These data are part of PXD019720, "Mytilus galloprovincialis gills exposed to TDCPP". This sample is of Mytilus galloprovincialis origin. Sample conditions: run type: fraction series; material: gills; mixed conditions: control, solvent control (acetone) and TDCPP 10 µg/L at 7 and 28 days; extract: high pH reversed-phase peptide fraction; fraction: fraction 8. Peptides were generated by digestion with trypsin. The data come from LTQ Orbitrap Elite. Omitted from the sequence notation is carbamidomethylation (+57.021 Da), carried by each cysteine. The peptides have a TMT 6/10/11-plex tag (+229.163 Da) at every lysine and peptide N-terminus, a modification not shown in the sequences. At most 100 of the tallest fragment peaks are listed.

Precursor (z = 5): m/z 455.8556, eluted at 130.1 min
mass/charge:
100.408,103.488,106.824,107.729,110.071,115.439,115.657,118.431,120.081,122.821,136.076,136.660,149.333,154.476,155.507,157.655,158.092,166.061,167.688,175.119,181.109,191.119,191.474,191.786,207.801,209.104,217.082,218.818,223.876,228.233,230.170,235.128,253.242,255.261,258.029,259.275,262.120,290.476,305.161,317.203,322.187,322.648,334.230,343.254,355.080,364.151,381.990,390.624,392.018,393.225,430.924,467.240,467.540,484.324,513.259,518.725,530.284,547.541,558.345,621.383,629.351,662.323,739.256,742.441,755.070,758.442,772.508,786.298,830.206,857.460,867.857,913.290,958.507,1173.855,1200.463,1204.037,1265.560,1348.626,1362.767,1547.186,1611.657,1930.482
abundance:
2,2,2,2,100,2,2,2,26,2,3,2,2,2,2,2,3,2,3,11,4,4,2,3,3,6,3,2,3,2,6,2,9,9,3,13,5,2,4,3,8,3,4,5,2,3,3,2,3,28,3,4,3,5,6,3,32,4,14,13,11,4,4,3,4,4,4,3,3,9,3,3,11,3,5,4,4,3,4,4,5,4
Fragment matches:
175.12 → y1 +R
322.19 → y2 +F
393.23 → y3 +A
530.28 → y4 +H
629.35 → y5 +V
742.44 → y6 +L
857.46 → y7 +D
958.51 → y8 +T
772.51 → b3 +KAN
158.09 → y1-NH3
305.16 → y2-NH3
513.26 → y4-NH3
181.11 → internal HA-CO
209.10 → internal HA
217.08 → internal TD
262.12 → internal NF
364.15 → internal FTD
110.07 → immonium H
120.08 → immonium F
230.17 → cleaved tag
Suggested sequence: KANFHNFTDLVHAFR
Confidence in the match: very strong
PTMs: only the fixed ones
Formula: C100[13C]8H161N27[15N]2O25
Theoretical neutral mass: 2274.2428 Da
Mass error: -0.5 ppm
Intensity explained: 55%
Bond coverage: 9 of 14
Neutral mass: 2274.242 Da
Residues the ladder does not order: K1-N3, F4-F7